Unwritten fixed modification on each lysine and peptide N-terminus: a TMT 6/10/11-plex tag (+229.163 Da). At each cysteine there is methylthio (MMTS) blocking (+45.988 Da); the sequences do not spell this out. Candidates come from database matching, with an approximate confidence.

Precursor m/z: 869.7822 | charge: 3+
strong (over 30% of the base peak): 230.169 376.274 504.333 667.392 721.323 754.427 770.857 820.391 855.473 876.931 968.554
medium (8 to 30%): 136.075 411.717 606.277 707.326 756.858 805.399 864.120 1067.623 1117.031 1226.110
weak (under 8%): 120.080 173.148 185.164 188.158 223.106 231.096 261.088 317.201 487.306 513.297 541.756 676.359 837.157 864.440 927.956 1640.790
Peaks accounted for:
376.274 y1
504.333 y2
667.392 y3
754.427 y4
855.473 y5
968.554 y6
1067.623 y7
317.201 b1
411.717 b5²⁺
541.756 b7²⁺
606.277 b8²⁺
721.323 b10²⁺
770.857 b11²⁺
820.391 b12²⁺
876.931 b13²⁺
487.306 y2-NH3
513.297 b3-NH3
676.359 b4-NH3
805.399 b5-NH3
231.096 int(ET)
261.088 int(EM)
136.075 immonium Y
230.169 cleaved tag
Ranking:
1. SGRYEMEETEVVITSYQK, confident, 99%
Mods: only the fixed ones; Calculated mass: 2606.3304 Da; Mass error: -2.1 ppm; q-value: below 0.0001; Protein match: Non-muscle caldesmon (Cald1, Q62736); Protein's organism: Rattus norvegicus; Precursor neutral mass: 2606.325 Da; Stretches of unproven order: G2-E5, M6-E7, T9-E10

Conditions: Species listed for the study: Mus musculus and Rattus norvegicus. The digestion used trypsin. Instrument | Q Exactive HF.